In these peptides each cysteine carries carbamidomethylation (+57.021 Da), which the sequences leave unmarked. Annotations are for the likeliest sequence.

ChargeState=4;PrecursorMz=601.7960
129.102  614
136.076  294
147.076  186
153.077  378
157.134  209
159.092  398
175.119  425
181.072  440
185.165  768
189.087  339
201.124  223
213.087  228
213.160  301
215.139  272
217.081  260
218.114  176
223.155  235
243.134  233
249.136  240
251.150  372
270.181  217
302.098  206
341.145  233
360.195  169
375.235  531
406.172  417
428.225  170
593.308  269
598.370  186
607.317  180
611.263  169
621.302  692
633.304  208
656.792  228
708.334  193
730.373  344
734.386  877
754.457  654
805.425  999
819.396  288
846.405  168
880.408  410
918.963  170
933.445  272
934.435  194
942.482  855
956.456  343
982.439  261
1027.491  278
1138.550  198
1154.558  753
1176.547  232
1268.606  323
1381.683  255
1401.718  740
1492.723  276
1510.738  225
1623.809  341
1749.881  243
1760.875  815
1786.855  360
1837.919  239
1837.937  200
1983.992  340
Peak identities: y1+ +R = 175.119, y11+ = 1401.718, y14+ +GYK = 1749.881, y15++ +S = 918.963, y16+ +F = 1983.992, b2+ +SE = 217.081, a2+ = 189.087, immonium Y = 136.076
Sequence: SEGFFSGYKPLDKIEDEMRR
Posterior probability: 90%
Mods: none | Chemical formula: C106H162N28O34S | Matched intensity: 13% | Protein: Peptidase M14 domain-containing protein (NEMVEDRAFT_v1g98336, A7RYY0) | Location: 87-106 | Protein's organism: Nematostella vectensis

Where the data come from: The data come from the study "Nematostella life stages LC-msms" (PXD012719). Sample: Nematostella vectensis. Protein digestion was performed with trypsin. Acquisition instrument: Q Exactive. The peak lists were processed by MaxQuant, which moves fragments of known charge to their 1+ m/z.